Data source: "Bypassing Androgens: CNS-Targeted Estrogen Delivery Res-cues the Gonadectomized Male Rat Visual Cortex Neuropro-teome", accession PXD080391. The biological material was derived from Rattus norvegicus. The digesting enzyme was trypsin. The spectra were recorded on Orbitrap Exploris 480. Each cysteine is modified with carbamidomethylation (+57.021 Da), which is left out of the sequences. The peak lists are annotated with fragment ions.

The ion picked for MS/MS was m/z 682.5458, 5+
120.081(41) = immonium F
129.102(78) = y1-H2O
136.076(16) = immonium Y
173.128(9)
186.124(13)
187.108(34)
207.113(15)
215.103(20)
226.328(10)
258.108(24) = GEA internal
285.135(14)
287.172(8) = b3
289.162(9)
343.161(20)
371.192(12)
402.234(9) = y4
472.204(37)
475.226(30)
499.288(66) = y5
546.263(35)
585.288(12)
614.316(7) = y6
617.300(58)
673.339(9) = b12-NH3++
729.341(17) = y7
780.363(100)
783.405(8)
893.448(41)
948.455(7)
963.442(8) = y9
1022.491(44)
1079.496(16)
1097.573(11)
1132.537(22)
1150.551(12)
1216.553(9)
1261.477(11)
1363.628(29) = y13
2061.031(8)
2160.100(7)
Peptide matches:
1. TGKPMINLYTDKDTGKPKGEATVSFDDPPSAK: low, 60%
2. something else: low, 40%
Probable co-eluting peptide: DVQELYAAGENR, 2+, precursor 682.83. Ions: 215.103 b2; 289.162 y2; 343.161 b3; 472.204 b4; 475.226 y4; 546.263 y5; 585.288 b5; 617.300 y6; 780.363 y7; 893.448 y8; 1022.491 y9; 1150.551 y10